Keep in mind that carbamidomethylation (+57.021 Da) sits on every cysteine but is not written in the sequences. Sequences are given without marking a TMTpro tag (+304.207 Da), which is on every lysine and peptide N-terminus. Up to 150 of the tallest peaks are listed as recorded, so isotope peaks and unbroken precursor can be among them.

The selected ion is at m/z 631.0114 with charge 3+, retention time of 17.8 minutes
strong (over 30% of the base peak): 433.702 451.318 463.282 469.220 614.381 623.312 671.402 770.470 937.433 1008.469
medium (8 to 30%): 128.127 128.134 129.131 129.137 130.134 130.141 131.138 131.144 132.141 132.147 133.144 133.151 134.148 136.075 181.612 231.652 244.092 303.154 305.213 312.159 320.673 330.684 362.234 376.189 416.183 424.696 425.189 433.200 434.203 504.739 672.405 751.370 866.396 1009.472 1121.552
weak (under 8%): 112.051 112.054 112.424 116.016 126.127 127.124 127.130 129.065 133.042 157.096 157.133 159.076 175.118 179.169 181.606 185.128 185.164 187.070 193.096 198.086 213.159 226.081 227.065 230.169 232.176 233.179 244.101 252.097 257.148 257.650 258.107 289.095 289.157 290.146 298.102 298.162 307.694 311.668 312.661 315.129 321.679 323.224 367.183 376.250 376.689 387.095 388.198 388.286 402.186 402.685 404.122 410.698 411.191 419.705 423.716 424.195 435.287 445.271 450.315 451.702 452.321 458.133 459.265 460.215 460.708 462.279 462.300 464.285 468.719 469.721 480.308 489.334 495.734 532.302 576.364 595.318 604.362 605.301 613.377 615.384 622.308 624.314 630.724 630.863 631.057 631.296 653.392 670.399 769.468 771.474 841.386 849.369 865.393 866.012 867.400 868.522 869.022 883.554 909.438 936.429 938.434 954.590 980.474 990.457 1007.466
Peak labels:
y1 451.318
y2 614.381
y2²⁺ 307.694
y3 671.402
y4 770.470
y5 883.554
y6 954.590
b1 362.234
b2 463.282
b3 623.312
b4 751.370
b5 866.396
b6 937.433
b7 1008.469
b8 1121.552
y3-H2O 653.392
b2-H2O 445.271
b3-H2O 605.301
b5-NH3 849.369
b7-H2O 990.457
a2 435.287
a3 595.318
a6 909.438
a7 980.474
int VG 157.096
int AI-CO 157.133
int DA-CO 159.076
int AI 185.128
int IV-CO 185.164
int DA 187.070
int IV 213.159
int QD 244.092
int DAA 258.107
int CQ 289.095
int QDA 315.129
int CQD 404.122
imm C(cam) 133.042
imm Y 136.075
intact tag 305.213
tag reporter 126.127
tag reporter 127.124
tag reporter 127.130
tag reporter 128.127
tag reporter 128.134
tag reporter 129.131
tag reporter 129.137
tag reporter 130.134
tag reporter 130.141
tag reporter 131.138
tag reporter 131.144
tag reporter 132.141
tag reporter 132.147
tag reporter 133.144
tag reporter 133.151
tag reporter 134.148
y1 iso1 452.321
b2 iso1 464.285
y2 iso1 615.384
b3 iso1 624.314
y3 iso1 672.405
y4 iso1 771.474
b5 iso1 867.400
b6 iso1 938.434
b7 iso1 1009.472
ID: GTCQDAAIVGYK
Probability correct: 99%
PTMs: only the fixed ones; Elemental formula: C70[13C]14H137N17[15N]4O25S; Calculated monoisotopic mass: 1890.0166 Da; Matched intensity: 61%; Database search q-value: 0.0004; Source protein: Profilin-1 (PFN1, P07737); Organism: Homo sapiens; Specificity: one end was not made by the enzyme; Order not shown by the fragments: none

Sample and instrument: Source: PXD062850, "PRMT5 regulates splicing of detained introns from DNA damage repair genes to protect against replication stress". This one is from Homo sapiens. The sample: material: Merkel cell carcinoma cells. Digestion was done with trypsin. MS instrument: Orbitrap Eclipse | fragmentation: HCD.